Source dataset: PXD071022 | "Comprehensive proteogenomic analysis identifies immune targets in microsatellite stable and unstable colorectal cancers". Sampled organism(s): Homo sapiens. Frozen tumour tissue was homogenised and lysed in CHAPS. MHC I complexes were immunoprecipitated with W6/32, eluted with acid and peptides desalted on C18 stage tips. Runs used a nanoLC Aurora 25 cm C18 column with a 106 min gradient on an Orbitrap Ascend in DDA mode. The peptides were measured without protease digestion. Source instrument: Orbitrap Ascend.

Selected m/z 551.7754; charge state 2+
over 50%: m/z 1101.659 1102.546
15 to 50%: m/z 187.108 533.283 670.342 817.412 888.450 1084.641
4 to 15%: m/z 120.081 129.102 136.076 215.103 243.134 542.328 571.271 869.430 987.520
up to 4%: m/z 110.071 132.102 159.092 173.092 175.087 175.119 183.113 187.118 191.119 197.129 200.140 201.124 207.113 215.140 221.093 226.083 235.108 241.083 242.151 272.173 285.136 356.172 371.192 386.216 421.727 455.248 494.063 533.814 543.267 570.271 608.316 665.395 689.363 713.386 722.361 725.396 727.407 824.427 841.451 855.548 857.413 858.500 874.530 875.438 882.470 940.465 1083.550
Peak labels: 110.071: imm(H); 120.081: imm(F); 175.119: y1; 187.108: a2; 215.103: b2; 272.173: y2; 356.172: int(AFH); 386.216: y3; 533.283: y4; 543.267: parent-NH3²⁺; 570.271: b5; 670.342: y5; 817.412: y6; 888.450: y7; 987.520: y8; 1102.546: parent
Putative peptide: DVAFHFNPR, almost certain, 99%
Formula: C51H71N15O13 | Monoisotopic mass: 1101.5356 Da | Precursor mass error: +0.6 ppm | Intensity explained: 52% | Bonds covered: 8 of 8 | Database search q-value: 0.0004 | Residues the ladder does not order: none